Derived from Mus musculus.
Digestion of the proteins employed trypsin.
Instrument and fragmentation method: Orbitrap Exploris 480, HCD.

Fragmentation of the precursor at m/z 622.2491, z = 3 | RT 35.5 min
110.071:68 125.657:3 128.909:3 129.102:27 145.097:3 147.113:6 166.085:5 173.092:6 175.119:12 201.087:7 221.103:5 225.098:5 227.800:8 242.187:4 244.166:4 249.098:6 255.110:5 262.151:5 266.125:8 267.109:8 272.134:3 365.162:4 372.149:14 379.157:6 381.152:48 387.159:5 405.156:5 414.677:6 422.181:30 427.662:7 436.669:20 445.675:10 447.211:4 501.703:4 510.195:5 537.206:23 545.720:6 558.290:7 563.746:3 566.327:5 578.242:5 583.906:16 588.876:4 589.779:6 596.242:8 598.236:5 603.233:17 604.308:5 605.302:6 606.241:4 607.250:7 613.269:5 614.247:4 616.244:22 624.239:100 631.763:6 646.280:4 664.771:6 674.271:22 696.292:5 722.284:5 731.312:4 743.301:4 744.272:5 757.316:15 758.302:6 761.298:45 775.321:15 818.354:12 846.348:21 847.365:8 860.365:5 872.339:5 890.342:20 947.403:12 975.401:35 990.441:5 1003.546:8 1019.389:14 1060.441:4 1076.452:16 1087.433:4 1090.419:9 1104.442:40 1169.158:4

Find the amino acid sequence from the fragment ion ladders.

The precursor ion at m/z 622.2491 carries charge 3+, so its neutral mass is 1863.725 Da.

y fragments, read from the C-terminus, starting with one water and one proton (19.018):
y1 175.119: +156.101 = R
y2 262.151: +87.032 = S
y3 422.181: +160.030 = C(+57.02)
y4 537.206: +115.025 = D
y5 624.239: +87.033 = S
y6 761.298: +137.059 = H
y7 890.342: +129.044 = E
y8 1019.389: +129.047 = E
y9 1090.419: +71.030 = A
From the last y ion up to MH+: 774.31 = a gap of unknown composition

b series from the N-terminal end, starting value H+ (1.007):
b2 272.134: +271.127 = a gap that fits D + R (order open)
b3 387.159: +115.025 = D
b5 603.233: +216.074 = a gap that fits D + T, or E + S (order open)
b6 674.271: +71.038 = A
b7 775.321: +101.050 = T
b8 846.348: +71.027 = A
b9 975.401: +129.053 = E
b10 1104.442: +129.041 = E

Combined: <271.127>D<216.074>ATAEEHSDC[Carbamidomethyl]SR. These steps give only the mass of each gap.

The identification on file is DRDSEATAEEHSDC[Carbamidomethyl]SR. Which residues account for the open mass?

271.127: DR, 271.128 by calculation
216.074: SE, 216.075 by calculation
The whole peptide comes to 1863.729 Da, against 1863.725 measured.

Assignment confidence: very strong
Assignments:
| m/z | ion |
|---|---|
| 110.071 | immonium H |
| 145.097 | int. AT-CO |
| 173.092 | int. AT |
| 175.119 | y1 |
| 201.087 | int. EA |
| 225.098 | int. HS |
| 249.098 | int. EH-H2O |
| 255.110 | b2-NH3 |
| 262.151 | y2 |
| 267.109 | int. EH |
| 272.134 | b2 |
| 372.149 | y6-H2O^2 |
| 379.157 | b7-H2O^2 |
| 381.152 | y6^2 |
| 387.159 | b3 |
| 405.156 | y3-NH3 |
| 414.677 | b8-H2O^2 |
| 422.181 | y3 |
| 436.669 | y7-H2O^2 |
| 445.675 | y7^2 |
| 510.195 | y8^2 |
| 537.206 | y4 |
| 545.720 | y9^2 |
| 583.906 | y15^3 |
| 596.242 | y10^2 |
| 603.233 | b5 |
| 616.244 | precursor-H2O^3 |
| 624.239 | y5 |
| 631.763 | y11^2 |
| 646.280 | a6 |
| 664.771 | b12^2 |
| 674.271 | b6 |
| 722.284 | b13^2 |
| 744.272 | y6-NH3 |
| 757.316 | b7-H2O |
| 758.302 | b7-NH3 |
| 761.298 | y6 |
| 775.321 | b7 |
| 846.348 | b8 |
| 872.339 | y7-H2O |
| 890.342 | y7 |
| 947.403 | a9 |
| 975.401 | b9 |
| 1019.389 | y8 |
| 1076.452 | a10 |
| 1090.419 | y9 |
| 1104.442 | b10 |